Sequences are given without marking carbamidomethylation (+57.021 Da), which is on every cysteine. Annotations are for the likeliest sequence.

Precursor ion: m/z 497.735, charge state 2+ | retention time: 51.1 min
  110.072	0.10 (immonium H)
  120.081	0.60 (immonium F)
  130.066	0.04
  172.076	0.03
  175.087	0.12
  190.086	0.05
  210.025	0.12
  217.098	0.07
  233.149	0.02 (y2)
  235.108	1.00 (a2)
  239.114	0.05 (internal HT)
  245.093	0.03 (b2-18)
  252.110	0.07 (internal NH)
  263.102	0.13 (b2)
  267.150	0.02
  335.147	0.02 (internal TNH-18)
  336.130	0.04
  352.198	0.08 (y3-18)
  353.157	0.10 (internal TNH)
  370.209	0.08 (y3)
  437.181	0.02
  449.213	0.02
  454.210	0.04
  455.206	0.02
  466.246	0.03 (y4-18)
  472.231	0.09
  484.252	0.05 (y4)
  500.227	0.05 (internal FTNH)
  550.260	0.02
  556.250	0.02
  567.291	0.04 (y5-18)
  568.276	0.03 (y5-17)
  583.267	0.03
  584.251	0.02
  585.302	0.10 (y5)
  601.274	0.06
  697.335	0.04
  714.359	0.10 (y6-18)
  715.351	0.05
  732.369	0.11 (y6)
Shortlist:
  DFFTNHTL: 99%
Chemical formula: C46H63N11O14
Intensity explained: 75%
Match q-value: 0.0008
Taxon: Homo sapiens
Neutral mass: 993.455 Da
Specificity: one end was not made by the enzyme

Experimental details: The proteins were cleaved with trypsin. The peptide ions were fragmented by HCD; the mass spectrometer was Q Exactive.